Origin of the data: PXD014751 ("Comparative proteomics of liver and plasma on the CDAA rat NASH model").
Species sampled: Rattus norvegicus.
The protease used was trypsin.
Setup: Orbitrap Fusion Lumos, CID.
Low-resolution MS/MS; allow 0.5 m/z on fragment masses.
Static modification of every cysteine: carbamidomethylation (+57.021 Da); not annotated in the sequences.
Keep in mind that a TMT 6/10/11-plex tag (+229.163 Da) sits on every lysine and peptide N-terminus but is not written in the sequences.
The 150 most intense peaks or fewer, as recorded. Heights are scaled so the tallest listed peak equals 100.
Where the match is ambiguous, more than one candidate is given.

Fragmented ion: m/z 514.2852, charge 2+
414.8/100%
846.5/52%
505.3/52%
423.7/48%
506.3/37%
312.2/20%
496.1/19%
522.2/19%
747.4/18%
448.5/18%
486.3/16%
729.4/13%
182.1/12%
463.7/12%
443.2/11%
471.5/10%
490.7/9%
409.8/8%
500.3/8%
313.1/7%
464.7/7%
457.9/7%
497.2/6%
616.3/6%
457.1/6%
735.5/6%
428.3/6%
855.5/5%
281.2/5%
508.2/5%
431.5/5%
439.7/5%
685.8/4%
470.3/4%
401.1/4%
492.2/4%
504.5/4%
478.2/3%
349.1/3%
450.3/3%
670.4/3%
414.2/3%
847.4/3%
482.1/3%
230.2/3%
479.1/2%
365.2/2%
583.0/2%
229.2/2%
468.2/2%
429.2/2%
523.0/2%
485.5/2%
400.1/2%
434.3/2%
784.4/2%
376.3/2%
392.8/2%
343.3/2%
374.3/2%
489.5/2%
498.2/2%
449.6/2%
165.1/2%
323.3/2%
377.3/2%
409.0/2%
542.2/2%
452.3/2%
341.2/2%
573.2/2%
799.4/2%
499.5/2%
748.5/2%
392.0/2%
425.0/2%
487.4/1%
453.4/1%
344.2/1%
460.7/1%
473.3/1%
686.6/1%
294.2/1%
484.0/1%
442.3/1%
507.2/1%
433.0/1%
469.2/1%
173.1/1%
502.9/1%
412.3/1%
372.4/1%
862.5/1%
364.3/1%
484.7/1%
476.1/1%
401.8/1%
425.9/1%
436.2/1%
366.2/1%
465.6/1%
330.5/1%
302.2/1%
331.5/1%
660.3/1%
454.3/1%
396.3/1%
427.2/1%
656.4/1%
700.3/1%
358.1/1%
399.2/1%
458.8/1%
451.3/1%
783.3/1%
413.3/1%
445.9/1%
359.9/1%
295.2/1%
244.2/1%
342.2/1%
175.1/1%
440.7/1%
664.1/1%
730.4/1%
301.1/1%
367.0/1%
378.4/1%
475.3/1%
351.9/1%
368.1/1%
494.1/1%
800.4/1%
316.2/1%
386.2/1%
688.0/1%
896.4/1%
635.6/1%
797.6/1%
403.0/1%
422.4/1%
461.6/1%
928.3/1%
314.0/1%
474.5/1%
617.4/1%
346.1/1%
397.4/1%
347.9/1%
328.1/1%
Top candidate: LYPGSVY (confidence 95%)
Elemental formula: C47[13C]4H75N8[15N]O13
Share of listed intensity explained: 25%
Bond coverage: 3 of 6
Precursor neutral mass: 1026.556 Da
Peptide ends: one end was not made by the enzyme
Matched peaks:
182.1 → y_1
281.2 → y_2
478.2 → a_2
505.3 → prec-H2O²⁺
522.2 → y_5
523.0 → y_5+i
729.4 → b_5-H2O
730.4 → b_5-H2O+i
747.4 → b_5
748.5 → b_5+i
846.5 → b_6
847.4 → b_6+i